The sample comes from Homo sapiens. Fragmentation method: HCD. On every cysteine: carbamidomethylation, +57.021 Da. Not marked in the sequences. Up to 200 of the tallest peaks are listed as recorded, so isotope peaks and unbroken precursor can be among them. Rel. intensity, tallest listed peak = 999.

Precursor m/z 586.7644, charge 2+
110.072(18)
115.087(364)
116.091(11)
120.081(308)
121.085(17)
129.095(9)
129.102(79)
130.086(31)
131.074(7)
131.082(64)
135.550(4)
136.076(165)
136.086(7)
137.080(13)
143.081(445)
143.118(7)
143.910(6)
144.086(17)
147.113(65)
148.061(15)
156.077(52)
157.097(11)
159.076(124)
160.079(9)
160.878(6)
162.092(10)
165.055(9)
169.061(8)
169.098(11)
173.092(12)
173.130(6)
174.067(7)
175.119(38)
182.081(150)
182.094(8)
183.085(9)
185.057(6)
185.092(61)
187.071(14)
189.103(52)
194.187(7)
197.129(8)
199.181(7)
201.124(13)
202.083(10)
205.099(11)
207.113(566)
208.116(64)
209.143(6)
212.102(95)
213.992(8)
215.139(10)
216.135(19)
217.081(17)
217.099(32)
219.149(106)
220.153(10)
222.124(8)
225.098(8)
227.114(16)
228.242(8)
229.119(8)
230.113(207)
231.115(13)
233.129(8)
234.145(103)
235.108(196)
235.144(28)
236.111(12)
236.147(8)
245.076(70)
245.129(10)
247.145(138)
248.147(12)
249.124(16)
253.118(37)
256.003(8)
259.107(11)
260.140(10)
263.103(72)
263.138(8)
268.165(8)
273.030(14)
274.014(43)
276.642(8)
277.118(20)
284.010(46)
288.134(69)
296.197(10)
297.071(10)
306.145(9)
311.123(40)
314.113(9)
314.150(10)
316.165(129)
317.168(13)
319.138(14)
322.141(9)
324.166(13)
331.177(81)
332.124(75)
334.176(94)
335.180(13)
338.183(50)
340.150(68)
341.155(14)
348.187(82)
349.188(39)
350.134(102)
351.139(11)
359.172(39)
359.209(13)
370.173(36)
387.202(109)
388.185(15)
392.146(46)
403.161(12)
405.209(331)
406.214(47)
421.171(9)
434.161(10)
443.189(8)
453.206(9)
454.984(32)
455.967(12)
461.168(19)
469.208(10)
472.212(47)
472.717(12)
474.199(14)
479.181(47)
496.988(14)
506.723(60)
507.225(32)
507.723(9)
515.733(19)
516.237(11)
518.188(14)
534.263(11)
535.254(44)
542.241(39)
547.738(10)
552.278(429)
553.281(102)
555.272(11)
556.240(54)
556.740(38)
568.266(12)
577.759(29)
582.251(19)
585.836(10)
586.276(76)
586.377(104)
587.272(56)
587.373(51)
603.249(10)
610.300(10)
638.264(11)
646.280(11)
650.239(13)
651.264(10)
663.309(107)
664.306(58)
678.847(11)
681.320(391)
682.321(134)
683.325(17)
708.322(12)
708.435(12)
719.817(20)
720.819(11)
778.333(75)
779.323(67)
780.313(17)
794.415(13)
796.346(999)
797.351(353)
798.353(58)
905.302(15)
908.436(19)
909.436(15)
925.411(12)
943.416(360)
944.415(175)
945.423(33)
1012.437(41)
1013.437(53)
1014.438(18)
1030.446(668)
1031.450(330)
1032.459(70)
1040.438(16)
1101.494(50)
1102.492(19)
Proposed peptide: AASFDEFGNSK (confidence 0.99)
PTMs: none
Elemental formula: C51H73N13O19
Monoisotopic mass: 1171.5146 Da
Explained intensity: 75%
Bonds covered: 10 of 10
Protein's organism: Homo sapiens
Order taken from the database: none
Matched peaks: {"796.35": "y7", "1030.45": "y9", "207.11": "int(SF-CO)", "143.08": "b2", "552.28": "y5", "681.32": "y6", "115.09": "a2", "943.42": "y8", "797.35": "y7 isotope", "405.21": "y4", "1031.45": "y9 isotope", "120.08": "imm. F", "230.11": "b3", "235.11": "int(SF)", "944.42": "y8 isotope", "682.32": "y6 isotope", "159.08": "int(AS)", "387.20": "y4-H2O", "663.31": "y6-H2O", "234.15": "y2", "553.28": "y5 isotope", "350.13": "int(SFD)", "212.10": "b3-H2O", "348.19": "y3", "129.10": "y1-H2O", "778.33": "y7-H2O", "332.12": "int(SFD-H2O)", "263.10": "int(FD)", "1032.46": "y9 2nd isotope", "245.08": "int(DE)", "288.13": "int(ASF-H2O)", "779.32": "y7-NH3", "147.11": "y1", "131.08": "int(AS-CO)", "208.12": "int(SF-CO) isotope", "506.72": "y9-H2O 2+", "798.35": "y7 2nd isotope", "1101.49": "y10", "406.21": "y4 isotope", "472.21": "y8 2+", "392.15": "int(FDE)", "535.25": "y5-NH3", "1012.44": "y9-H2O", "359.17": "b4-H2O", "542.24": "y10-H2O 2+", "349.19": "y3 isotope", "945.42": "y8 2nd isotope", "507.23": "y9-H2O 2+ isotope", "217.10": "int(SF-H2O)", "130.09": "y1-NH3", "577.76": "parent-H2O 2+", "277.12": "int(EF)", "216.14": "y2-H2O", "515.73": "y9 2+", "1102.49": "y10 isotope", "121.09": "imm. F isotope", "683.33": "y6 2nd isotope", "217.08": "int(DE-CO)", "144.09": "b2 isotope", "249.12": "int(EF-CO)", "388.19": "y4-NH3", "474.20": "b5-H2O", "319.14": "int(FGN)", "231.12": "b3 isotope", "236.11": "int(SF) isotope", "472.72": "y8 2+ isotope", "925.41": "y8-H2O", "351.14": "int(SFD) isotope", "116.09": "a2 isotope", "259.11": "int(EF-H2O)", "534.26": "y5-H2O", "205.10": "int(FG)", "516.24": "y9 2+ isotope", "202.08": "int(NS)", "306.15": "int(ASF)", "160.08": "int(AS) isotope", "421.17": "int(ASFD)", "507.72": "y9-H2O 2+ 2nd isotope", "276.64": "y5 2+"}